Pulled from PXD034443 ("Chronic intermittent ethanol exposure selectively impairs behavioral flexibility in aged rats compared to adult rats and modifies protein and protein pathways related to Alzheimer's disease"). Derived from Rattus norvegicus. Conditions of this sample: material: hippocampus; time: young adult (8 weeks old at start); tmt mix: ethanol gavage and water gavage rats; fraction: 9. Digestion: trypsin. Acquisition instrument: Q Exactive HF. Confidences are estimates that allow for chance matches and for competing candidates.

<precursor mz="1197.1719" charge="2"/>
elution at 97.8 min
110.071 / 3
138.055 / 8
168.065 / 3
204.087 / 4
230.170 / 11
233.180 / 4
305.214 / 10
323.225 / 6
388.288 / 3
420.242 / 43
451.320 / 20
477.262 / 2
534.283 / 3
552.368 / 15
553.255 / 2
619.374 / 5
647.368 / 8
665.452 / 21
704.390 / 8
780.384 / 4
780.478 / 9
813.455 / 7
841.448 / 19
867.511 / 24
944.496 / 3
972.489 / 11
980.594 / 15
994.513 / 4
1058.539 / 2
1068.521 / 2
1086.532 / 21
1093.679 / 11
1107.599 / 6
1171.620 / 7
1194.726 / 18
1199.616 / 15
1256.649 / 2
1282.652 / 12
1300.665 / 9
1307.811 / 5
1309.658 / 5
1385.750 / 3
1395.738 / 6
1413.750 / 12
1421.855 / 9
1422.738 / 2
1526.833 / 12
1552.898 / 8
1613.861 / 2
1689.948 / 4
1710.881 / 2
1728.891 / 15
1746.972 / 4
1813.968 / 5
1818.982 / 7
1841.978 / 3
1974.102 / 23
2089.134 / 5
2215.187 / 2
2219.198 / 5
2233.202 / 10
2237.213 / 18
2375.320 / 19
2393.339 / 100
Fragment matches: y1 +K[TMTpro] at 451.320, y2 +T at 552.368, y3 +L at 665.452, y4 +D at 780.478, y5 +S at 867.511, y6 +L at 980.594, y7 +L at 1093.679, y8 +T at 1194.726, y9 +I at 1307.811, y10 +N at 1421.855, y11 +M at 1552.898, y12 +H at 1689.948, y13 +G at 1746.972, y16 +GGL at 1974.102, b1 +[TMTpro]-N[Deamidated] at 420.242, b2 +G at 477.262, b3 +G at 534.283, b4 +L at 647.368, b5 +G at 704.390, b6 +H at 841.448, b7 +M at 972.489, b8 +N at 1086.532, b9 +I at 1199.616, b10 +T at 1300.665, b11 +L at 1413.750, b12 +L at 1526.833, b13 +S at 1613.861, b14 +D at 1728.891, b15 +L at 1841.978, b8-H2O at 1068.521, b10-H2O at 1282.652, b11-H2O at 1395.738, b14-H2O at 1710.881, a4 at 619.374, a6 at 813.455, a7 at 944.496, a8 at 1058.539, a9 at 1171.620, a11 at 1385.750, parent at 2393.339, immonium H at 110.071, whole tag at 305.214
Candidate peptides:
  [TMTpro]-N[Deamidated]GGLGHMNITLLSDLTK[TMTpro], 99%
Chemical formula: C92[13C]14H179N23[15N]4O32S | Calculated mass: 2392.3281 Da | Matched intensity: 80% | Bonds covered: 16 of 16 | From protein: Thioredoxin-dependent peroxide reductase, mitochondrial (Prdx3, Q9Z0V6) | Organism: Rattus norvegicus | Precursor neutral mass: 2392.329 Da